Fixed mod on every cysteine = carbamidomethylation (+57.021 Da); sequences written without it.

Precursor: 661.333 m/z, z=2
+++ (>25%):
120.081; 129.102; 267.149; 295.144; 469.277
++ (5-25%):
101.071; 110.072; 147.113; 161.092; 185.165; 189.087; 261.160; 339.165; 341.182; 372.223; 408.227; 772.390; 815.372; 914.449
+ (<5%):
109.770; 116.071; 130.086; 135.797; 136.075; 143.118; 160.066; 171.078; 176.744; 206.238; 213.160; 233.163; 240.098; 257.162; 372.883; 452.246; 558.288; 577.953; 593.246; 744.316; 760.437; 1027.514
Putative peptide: FFIVACDPPQK
Assignment confidence: very strong, 99%
Other candidates: nothing close
PTMs: only the fixed ones; Chemical formula: C62H92N14O16S; Theoretical neutral mass: 1320.6536 Da; Matched intensity: 77%; Backbone bonds with an ion: 6 of 10; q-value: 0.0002; Source protein: Ribonuclease K6 (RNASE6, Q93091); Position in protein: 124-134; Precursor neutral mass: 1320.651 Da; Residues the ladder does not order: A5-D7, P9-Q10
Interpreted peaks: 101.071 imm. Q | 120.081 imm. F | 129.102 y1-H2O | 130.086 y1-NH3 | 147.113 y1 | 185.165 int. IV-CO | 213.160 int. IV | 233.163 int. FI-CO | 257.162 y2-H2O | 261.160 int. FI | 267.149 a2 | 295.144 b2 | 372.223 y3 | 408.227 b3 | 452.246 y4-NH3 | 469.277 y4 | 815.372 y7

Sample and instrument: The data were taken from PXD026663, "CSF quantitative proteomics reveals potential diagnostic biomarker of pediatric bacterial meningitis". Organism of origin: Homo sapiens. The digesting enzyme was trypsin. Spectra from Q Exactive. Fragment peaks have been charge-reduced to 1+ wherever their charge could be determined.